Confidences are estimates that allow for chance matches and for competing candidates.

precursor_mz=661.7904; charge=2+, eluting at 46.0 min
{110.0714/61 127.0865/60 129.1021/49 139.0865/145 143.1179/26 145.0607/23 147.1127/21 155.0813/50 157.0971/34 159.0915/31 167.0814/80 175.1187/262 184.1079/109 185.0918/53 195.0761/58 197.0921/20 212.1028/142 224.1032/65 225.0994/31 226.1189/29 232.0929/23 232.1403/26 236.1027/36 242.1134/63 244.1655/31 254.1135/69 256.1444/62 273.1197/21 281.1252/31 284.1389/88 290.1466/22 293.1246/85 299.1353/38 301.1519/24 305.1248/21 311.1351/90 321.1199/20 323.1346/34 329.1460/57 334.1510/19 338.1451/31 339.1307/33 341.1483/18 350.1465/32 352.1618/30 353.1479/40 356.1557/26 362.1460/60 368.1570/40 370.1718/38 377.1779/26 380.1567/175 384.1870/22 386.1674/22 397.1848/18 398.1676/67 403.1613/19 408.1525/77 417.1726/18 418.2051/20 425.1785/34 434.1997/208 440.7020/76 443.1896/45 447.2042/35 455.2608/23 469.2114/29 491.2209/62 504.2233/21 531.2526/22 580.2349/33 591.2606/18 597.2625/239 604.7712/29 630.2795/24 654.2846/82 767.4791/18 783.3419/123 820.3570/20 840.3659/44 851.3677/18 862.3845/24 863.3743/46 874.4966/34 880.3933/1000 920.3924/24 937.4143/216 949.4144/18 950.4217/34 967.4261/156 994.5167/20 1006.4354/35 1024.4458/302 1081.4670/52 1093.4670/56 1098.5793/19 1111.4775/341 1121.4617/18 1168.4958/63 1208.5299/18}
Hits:
* [Carbamidomethyl]-GPSGSPWYGSDR (medium, 80%)
Interpreted peaks: internal-SG (145.0607) | internal-PS-CO (157.0971) | immonium W (159.0915) | internal-PS-H2O (167.0814) | y1 (175.1187) | a2 (184.1079) | internal-PS (185.0918) | b2 (212.1028) | internal-PSG-H2O (224.1032) | internal-SGS (232.0929) | internal-PSG (242.1134) | internal-PW-CO (256.1444) | y2-NH3 (273.1197) | b3-H2O (281.1252) | internal-PW (284.1389) | y2 (290.1466) | b3 (299.1353) | internal-PSGS (329.1460) | b4-H2O (338.1451) | b4 (356.1557) | y3 (377.1779) | y4-NH3 (417.1726) | b5-H2O (425.1785) | y4 (434.1997) | y7 2+ (440.7020) | b5 (443.1896) | internal-PWY (447.2042) | internal-PWYG (504.2233) | y5-NH3 (580.2349) | y5 (597.2625) | y11 2+ (604.7712) | y6 (783.3419) | y7-H2O (862.3845) | y7-NH3 (863.3743) | y7 (880.3933) | y8-H2O (949.4144) | y8 (967.4261) | y9-H2O (1006.4354) | y9 (1024.4458) | y10-H2O (1093.4670) | y10 (1111.4775) | y11 (1208.5299)

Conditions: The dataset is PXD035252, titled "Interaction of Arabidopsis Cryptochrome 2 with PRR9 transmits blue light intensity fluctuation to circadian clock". Biological source: Arabidopsis thaliana. Sample details: genotype: PRR9:PRR9-GFP transgenic; material: seedlings; treatment: blue light 40 µmol m-2 s-1; time: 5 h blue light from ZT0 (ZT5); medium: MS medium with 3% sucrose; extract: GFP-Trap immunoprecipitation of PRR9-GFP, on-bead trypsin digest. Digestion was done with trypsin. Instrument: Orbitrap Fusion Lumos, HCD.